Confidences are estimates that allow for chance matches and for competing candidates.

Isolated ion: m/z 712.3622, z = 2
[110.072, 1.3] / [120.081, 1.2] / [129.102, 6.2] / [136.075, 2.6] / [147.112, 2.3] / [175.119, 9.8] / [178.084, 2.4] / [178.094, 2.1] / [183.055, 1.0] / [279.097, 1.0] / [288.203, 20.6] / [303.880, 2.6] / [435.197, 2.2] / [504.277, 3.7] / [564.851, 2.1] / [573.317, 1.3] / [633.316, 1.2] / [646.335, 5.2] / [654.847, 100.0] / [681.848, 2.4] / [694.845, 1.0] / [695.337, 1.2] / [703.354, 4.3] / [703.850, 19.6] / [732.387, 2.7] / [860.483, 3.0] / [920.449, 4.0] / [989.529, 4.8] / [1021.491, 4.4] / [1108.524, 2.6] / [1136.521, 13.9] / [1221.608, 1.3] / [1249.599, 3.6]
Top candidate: DYREKVESELR
How sure: very high, 99%
Formula: C60H98N18O22
Calculated mass: 1422.7103 Da
Explained intensity: 87%
Backbone bonds with an ion: 9 of 10
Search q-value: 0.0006
Source protein: 14-3-3 protein theta (YWHAQ, P27348)
Residues: 81-91
Protein's organism: Homo sapiens
Peak labels:
[110.072, 1.3] unknown / [120.081, 1.2] unknown / [129.102, 6.2] unknown / [136.075, 2.6] Y immonium / [147.112, 2.3] unknown / [175.119, 9.8] y1 / [178.084, 2.4] unknown / [178.094, 2.1] unknown / [183.055, 1.0] unknown / [279.097, 1.0] b2 / [288.203, 20.6] y2 / [303.880, 2.6] unknown / [435.197, 2.2] b3 / [504.277, 3.7] y4 / [564.851, 2.1] unknown / [573.317, 1.3] y9^2 / [633.316, 1.2] y5 / [646.335, 5.2] y10-NH3^2 / [654.847, 100.0] y10^2 / [681.848, 2.4] unknown / [694.845, 1.0] unknown / [695.337, 1.2] unknown / [703.354, 4.3] p-H2O^2 / [703.850, 19.6] p-NH3^2 / [732.387, 2.7] y6 / [860.483, 3.0] y7 / [920.449, 4.0] b7 / [989.529, 4.8] y8 / [1021.491, 4.4] unknown / [1108.524, 2.6] a9 / [1136.521, 13.9] b9 / [1221.608, 1.3] a10 / [1249.599, 3.6] b10

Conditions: The specimen is from Homo sapiens. Sample conditions: material: right atrium biopsy; clinical group: mitral valve regurgitation; fraction: 5. Digestion of the proteins employed trypsin. Data were collected with HCD fragmentation on Q Exactive.